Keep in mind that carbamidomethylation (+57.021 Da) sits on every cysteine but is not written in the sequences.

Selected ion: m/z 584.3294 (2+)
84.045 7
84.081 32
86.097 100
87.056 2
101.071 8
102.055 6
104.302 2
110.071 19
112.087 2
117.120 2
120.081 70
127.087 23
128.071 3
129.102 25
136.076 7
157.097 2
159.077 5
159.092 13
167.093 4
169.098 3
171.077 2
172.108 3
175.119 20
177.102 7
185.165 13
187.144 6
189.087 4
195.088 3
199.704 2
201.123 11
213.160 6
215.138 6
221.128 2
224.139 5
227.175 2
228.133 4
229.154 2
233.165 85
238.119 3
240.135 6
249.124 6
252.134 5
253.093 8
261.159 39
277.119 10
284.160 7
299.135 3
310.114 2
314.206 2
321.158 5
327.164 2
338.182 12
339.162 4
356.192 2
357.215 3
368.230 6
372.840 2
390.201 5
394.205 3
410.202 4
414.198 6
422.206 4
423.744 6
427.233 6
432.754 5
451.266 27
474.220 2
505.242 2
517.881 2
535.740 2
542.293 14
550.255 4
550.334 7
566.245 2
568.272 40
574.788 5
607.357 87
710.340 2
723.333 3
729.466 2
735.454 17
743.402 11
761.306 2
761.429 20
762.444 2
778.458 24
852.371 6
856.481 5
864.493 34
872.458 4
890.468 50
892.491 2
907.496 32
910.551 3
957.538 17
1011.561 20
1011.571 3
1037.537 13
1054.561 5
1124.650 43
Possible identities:
- LFEK[Carbamyl]GVIYR (good)
Monoisotopic mass: 1166.6448 Da | Precursor mass error: -0.5 ppm | Explained intensity: 57% | Backbone bonds with an ion: 8 of 8 | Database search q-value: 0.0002 | Source protein: Leucine--tRNA ligase (leuS, Q9HX33) | Location: 143-151 | Species: Pseudomonas aeruginosa | Measured neutral mass: 1166.644 Da
Fragment annotation: 84.045 [immonium E-H2O], 86.097 [immonium L/I], 102.055 [immonium E], 112.087 [immonium R-NH3], 120.081 [immonium F], 129.102 [int. GV-CO], 136.076 [immonium Y], 157.097 [int. GV], 175.119 [y1], 185.165 [int. VI-CO], 213.160 [int. VI], 233.165 [a2], 249.124 [int. FE-CO], 261.159 [b2], 277.119 [int. FE], 321.158 [y2-NH3], 338.182 [y2], 390.201 [b3], 451.266 [y3], 505.242 [int. FEK[Carbamyl]G], 550.334 [y4], 607.357 [y5], 761.429 [y6-NH3], 778.458 [y6], 890.468 [y7-NH3], 907.496 [y7], 1037.537 [y8-NH3], 1054.561 [y8]

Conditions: The specimen is from Pseudomonas aeruginosa BWHPSA046. Recorded for this sample: strain: PAO1; material: total cell lysate; extract: streptavidin enrichment of desthiobiotin-clicked proteins. The proteins had been digested by trypsin. The instrument used was Q Exactive Plus. Fragment m/z values are singly charged equivalents where a charge could be assigned, and as recorded otherwise.